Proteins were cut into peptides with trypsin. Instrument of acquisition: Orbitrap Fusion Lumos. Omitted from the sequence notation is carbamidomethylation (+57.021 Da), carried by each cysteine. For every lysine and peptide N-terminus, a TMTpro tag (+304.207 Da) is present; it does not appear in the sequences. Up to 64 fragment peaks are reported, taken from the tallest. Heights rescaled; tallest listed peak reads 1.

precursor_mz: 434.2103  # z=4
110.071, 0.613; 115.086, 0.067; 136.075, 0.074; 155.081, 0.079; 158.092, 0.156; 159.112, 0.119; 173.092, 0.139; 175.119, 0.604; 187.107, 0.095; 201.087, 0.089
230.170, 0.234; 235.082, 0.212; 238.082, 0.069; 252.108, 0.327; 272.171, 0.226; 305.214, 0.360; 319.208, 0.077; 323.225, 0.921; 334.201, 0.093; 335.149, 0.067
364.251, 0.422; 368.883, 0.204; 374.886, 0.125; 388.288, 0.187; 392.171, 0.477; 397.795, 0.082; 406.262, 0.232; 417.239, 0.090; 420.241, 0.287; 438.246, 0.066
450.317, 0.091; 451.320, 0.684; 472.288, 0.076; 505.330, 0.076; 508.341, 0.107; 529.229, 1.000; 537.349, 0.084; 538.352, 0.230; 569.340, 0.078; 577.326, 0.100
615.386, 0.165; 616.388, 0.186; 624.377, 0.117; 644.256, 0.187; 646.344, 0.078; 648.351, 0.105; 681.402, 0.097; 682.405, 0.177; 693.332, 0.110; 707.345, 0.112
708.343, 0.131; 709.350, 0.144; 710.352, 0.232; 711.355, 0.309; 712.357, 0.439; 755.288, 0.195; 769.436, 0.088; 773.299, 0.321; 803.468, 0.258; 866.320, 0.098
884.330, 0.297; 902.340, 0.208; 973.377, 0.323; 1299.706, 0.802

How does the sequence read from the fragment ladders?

The neutral mass is 1732.812 Da for the 4+ precursor at m/z 434.2103.

Stepping through the y ions from the C-terminus, beginning from water plus a proton (19.018):
y1 175.119: +156.101 = R
y2 335.149: +160.030 = C(+57.02)
y3 392.171: +57.022 = G
y4 529.229: +137.058 = H
y5 644.256: +115.027 = D
y6 773.299: +129.043 = E
y7 902.340: +129.041 = E
y8 973.377: +71.037 = A
Whole peptide (MH+) minus the last y ion: 760.44 = a gap, left open

Combined: [gap 760.44]AEEDHGCR. These steps give only the mass of each gap.

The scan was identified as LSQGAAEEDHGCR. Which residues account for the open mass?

(tmtpro)-LSQGA accounts for the 760.44 gap (calc. 760.440).
The peptide's calculated mass is 1732.812 Da.

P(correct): 99%
Fragment annotation: y_4 at 529.229; immonium H at 110.071; y_1 at 175.119; y_3 at 392.171; cleaved tag at 305.214; y_8 at 973.377; y_6 at 773.299; y_7-18 at 884.330; y_7 at 902.340; y_6-18 at 755.288; y_5 at 644.256; y_1-17 at 158.092; b_2 at 505.330; y_2 at 335.149